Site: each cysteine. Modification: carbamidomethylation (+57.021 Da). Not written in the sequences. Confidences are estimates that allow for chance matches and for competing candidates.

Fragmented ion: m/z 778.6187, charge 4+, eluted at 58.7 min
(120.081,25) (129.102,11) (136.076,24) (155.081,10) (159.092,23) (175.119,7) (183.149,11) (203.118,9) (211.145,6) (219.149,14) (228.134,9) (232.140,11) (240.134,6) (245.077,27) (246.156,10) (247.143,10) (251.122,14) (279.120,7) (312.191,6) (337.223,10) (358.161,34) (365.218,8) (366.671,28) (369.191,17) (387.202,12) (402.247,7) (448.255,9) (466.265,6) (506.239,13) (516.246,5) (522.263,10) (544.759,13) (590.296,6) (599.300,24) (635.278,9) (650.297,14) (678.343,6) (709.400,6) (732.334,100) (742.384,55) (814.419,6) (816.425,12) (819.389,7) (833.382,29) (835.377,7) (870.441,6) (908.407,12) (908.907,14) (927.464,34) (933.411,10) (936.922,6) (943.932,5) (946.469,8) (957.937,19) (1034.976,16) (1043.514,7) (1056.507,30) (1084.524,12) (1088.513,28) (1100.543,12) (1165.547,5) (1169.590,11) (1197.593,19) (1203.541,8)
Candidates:
1. FMEKNPDAYDYNKAQVPGPLTPEMEAR (99%)
Modified residues: none
Molecular formula: C137H207N35O44S2
Theoretical neutral mass: 3110.4478 Da
Explained intensity: 56%
Bond coverage: 14 of 26
Protein: tRNA endonuclease ANKZF1 (ANKZF1, Q9H8Y5)
Position in protein: 587-613
Ion assignments:
y1 +R	175.119
y2 +A	246.156
y4 +ME	506.239
y5 +E	635.278
y6 +P	732.334
y6^2	366.671
y7 +T	833.382
y8 +L	946.469
y9 +P	1043.514
y9^2	522.263
y10 +G	1100.543
y11 +P	1197.593
y11^2	599.300
b2 +FM	279.120
b5 +EKN	650.297
b8 +PDA	933.411
b15^2	908.407
b16^2 +V	957.937
b18^2 +PG	1034.976
y6-NH3^2	358.161
y11-H2O^2	590.296
b14-H2O^2	835.377
a2	251.122
internal PG	155.081
internal PL-CO	183.149
internal PL	211.145
internal QV	228.134
internal PLT	312.191
internal PGPL	365.218
internal PGPLT	466.265
imm(F)	120.081
imm(Y)	136.076
b15^2 iso1	908.907

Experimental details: This one is from Homo sapiens. Sample details: extract: whole proteome; method: triplex SILAC (light/medium/heavy), basic reversed-phase fractionation, Q Exactive; silac mix: light DMSO, medium lenalidomide 1 uM, heavy lenalidomide 10 uM; fraction: 06. The proteins had been digested by trypsin. Precursor fragmentation: HCD.